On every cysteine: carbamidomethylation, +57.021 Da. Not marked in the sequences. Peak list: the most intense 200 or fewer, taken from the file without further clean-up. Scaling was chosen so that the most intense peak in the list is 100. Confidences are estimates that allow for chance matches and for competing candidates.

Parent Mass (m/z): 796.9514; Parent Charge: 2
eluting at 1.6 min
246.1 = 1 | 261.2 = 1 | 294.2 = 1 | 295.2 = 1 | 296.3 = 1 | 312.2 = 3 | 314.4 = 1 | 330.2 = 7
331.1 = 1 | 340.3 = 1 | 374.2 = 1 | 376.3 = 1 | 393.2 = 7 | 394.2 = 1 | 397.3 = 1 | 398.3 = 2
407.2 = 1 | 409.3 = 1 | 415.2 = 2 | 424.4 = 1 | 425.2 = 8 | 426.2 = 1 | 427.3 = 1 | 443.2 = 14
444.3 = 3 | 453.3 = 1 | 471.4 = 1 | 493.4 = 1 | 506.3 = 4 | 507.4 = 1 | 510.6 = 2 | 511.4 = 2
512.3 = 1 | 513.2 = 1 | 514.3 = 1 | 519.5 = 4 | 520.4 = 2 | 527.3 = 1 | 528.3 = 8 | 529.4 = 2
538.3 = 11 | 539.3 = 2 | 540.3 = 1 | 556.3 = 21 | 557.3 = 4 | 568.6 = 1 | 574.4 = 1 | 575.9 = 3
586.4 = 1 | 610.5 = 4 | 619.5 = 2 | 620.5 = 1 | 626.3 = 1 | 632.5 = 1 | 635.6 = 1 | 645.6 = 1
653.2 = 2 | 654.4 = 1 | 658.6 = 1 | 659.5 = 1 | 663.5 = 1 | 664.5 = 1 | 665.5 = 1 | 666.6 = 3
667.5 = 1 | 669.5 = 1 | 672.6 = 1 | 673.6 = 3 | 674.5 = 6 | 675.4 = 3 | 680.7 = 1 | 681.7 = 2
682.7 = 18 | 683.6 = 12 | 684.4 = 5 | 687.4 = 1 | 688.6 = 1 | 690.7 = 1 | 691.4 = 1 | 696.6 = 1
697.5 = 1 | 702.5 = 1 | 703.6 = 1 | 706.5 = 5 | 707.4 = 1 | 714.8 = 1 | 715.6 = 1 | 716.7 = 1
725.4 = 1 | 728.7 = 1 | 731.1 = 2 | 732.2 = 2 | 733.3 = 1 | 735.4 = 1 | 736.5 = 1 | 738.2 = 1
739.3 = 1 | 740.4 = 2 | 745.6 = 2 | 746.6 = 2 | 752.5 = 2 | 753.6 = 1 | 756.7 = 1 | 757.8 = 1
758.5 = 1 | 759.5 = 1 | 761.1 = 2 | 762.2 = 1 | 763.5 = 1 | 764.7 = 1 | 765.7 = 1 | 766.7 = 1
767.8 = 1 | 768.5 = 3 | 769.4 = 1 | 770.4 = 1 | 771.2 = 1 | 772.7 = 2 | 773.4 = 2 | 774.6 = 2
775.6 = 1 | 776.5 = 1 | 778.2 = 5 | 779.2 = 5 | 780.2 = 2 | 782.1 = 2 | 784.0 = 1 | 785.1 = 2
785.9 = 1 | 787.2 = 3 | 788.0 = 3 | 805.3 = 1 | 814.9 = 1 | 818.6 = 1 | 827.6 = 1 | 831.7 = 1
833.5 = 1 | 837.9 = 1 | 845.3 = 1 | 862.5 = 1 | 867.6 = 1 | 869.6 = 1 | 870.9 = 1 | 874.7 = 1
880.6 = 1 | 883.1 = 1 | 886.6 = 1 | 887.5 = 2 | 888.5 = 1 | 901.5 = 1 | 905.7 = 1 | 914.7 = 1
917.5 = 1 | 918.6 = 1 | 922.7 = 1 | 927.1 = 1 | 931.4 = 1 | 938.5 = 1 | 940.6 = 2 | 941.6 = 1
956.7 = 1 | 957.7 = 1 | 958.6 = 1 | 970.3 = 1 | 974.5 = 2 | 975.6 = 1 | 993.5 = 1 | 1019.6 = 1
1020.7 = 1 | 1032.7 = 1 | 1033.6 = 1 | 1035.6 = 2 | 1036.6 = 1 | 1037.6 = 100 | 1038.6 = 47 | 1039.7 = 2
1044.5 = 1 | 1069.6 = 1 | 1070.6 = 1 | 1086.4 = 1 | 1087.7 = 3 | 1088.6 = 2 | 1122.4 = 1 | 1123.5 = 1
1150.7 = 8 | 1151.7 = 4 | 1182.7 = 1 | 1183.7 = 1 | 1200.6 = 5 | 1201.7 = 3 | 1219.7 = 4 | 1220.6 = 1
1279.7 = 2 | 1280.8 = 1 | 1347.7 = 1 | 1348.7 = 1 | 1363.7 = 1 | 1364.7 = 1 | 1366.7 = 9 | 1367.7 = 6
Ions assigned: y9 (1037.6) | y9 iso1 (1038.6) | b5 (556.3) | b4 (443.2) | b5-H2O (538.3) | y12 (1366.7) | y10 (1150.7) | a5 (528.3) | b4-H2O (425.2) | y3 (393.2) | y12 iso1 (1367.7) | y6 (706.5) | b11 (1200.6) | y10 iso1 (1151.7) | y4 (506.3) | b5 iso1 (557.3) | y10++ (575.9) | b11 iso1 (1201.7) | b10 (1087.7) | b4 iso1 (444.3) | y8 (940.6) | b8 (887.5) | b10 iso1 (1088.6) | y8 iso1 (941.6) | b4-H2O iso1 (426.2) | y6 iso1 (707.4) | y4 iso1 (507.4) | y3 iso1 (394.2) | b8 iso1 (888.5)
Best hit: LISELPFSSLIFAR - 99%
Precursor error: -5.7 ppm; Bonds covered: 7 of 13; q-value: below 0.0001

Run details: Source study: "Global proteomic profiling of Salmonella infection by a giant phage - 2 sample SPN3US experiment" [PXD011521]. Cells pelleted and boiled in SDS buffer; SDS-PAGE with six gel slices per lane; TCEP reduction, iodoacetamide alkylation, trypsin digestion; label-free HPLC-ESI-MS/MS on an LTQ Orbitrap Velos Pro. Digestion: trypsin. Instrument for these spectra: LTQ Orbitrap Velos. Expect fragment mass errors of up to 0.5 m/z.